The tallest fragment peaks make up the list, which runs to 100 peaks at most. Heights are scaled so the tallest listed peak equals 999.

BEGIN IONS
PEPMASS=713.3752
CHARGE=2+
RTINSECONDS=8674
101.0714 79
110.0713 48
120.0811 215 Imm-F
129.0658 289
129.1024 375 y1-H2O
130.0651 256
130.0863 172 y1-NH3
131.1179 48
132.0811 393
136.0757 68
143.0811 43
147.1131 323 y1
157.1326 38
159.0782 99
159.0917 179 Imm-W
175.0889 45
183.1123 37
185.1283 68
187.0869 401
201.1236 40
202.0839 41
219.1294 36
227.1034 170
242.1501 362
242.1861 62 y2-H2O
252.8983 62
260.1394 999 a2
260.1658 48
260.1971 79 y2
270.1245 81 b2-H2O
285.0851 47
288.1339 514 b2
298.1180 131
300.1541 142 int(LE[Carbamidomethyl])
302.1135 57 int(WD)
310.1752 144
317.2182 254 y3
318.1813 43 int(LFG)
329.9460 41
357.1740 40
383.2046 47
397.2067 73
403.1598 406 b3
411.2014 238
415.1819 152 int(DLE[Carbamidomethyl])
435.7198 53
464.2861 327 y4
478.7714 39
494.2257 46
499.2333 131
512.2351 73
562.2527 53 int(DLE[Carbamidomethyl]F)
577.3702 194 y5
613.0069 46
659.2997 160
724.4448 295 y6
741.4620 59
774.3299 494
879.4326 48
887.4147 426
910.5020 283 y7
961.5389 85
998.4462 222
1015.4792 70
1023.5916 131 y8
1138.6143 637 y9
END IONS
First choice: TWDLE[Carbamidomethyl]FLFGIK (confidence 0.90)
Mods: carbamidomethylation on E5
Formula: C70H100N14O18
Calculated monoisotopic mass: 1424.7340 Da
Cleavages seen: 9 of 10
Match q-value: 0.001
Measured neutral mass: 1424.736 Da
Residues the ladder does not order: T1-W2

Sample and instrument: This one is from Nematostella vectensis. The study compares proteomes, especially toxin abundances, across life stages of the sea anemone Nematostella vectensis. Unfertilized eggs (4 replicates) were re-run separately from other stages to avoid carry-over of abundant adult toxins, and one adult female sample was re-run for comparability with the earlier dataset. Protease for the digest: trypsin. Instrument: Q Exactive, HCD.